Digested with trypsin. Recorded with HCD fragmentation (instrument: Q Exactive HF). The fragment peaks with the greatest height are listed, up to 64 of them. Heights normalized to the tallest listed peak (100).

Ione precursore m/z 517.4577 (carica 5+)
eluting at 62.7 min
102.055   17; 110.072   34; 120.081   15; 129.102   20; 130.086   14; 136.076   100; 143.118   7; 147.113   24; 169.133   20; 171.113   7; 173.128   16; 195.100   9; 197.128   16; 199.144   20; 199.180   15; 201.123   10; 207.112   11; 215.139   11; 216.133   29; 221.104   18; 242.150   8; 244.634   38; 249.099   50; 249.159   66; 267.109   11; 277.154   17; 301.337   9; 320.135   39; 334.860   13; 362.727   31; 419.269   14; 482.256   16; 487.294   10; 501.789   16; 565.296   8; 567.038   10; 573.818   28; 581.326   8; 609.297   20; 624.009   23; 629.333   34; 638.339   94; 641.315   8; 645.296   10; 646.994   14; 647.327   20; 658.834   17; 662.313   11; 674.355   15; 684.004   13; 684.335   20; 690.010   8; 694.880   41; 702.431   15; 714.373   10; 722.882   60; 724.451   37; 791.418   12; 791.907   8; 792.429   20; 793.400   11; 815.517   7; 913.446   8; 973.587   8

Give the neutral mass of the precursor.
2582.252 Da, obtained as 5 × (m/z − 1.00728).

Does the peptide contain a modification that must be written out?
Affirmative: cyclisation to pyroglutamate on the N-terminus.

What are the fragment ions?
147.113 y1 +K; 501.789 y8++; 334.860 y8+++; 674.355 y11++ +CIE; 722.882 y12++ +P; 482.256 y12+++; 791.418 y13++ +H; 913.446 y15++ +DE; 609.297 y15+++; 646.994 y16+++ +I; 690.010 y17+++ +E; 249.099 b2 +[Gln->pyro-Glu]-QH; 320.135 b3 +A; 645.296 b6 +PVE; 684.335 b18+++; 129.102 y1-H2O; 130.086 y1-NH3; 714.373 y12-NH3++; 221.104 a2; 102.055 E immonium; 110.072 H immonium; 647.327 y16+++ isotope

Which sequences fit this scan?
[Gln->pyro-Glu]-QHAPVEIDEHPCIEVRVDRETK - 99%

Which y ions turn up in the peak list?
y1, y8, y11, y12, y13, y15, y16 and y17.

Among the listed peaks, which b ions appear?
b2, b3, b6 and b18.